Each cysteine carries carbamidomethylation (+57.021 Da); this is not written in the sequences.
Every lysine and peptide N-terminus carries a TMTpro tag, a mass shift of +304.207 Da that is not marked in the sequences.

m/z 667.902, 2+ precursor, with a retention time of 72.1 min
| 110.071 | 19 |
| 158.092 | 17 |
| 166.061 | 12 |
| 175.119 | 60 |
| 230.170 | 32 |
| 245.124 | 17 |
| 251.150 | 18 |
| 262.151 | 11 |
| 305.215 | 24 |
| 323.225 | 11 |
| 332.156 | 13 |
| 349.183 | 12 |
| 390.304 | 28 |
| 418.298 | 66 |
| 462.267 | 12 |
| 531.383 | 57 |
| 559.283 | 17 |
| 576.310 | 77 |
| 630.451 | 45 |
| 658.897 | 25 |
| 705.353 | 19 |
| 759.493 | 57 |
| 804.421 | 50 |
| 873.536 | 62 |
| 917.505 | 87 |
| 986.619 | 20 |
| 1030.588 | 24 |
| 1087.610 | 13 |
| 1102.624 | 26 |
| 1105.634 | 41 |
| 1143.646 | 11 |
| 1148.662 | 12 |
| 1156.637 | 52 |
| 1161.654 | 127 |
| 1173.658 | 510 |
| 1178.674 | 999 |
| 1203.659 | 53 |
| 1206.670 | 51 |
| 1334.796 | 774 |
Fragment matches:
175.12: y1
262.15: y2
349.18: y3
462.27: y4
576.31: y5
705.35: y6
804.42: y7
917.51: y8
418.30: b1
531.38: b2
630.45: b3
759.49: b4
873.54: b5
986.62: b6
158.09: y1-NH3
245.12: y2-NH3
332.16: y3-NH3
559.28: y5-NH3
390.30: a1
658.90: precursor-H2O²⁺
1334.80: precursor
305.22: whole tag
Possible peptides:
1) LIVENLSSR [firm]
Modifications: only the fixed ones; Monoisotopic mass: 1333.7890 Da; Bonds covered: 8 of 8; Order not fixed by the main ion series: none

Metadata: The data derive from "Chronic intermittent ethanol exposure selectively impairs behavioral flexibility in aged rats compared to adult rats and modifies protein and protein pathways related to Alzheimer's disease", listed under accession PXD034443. The material is from Rattus norvegicus. Sample details: material: hippocampus; time: young adult (8 weeks old at start); tmt mix: ethanol gavage and water gavage rats; fraction: 9. Enzyme: trypsin. Tandem mass spectra were obtained on Q Exactive HF.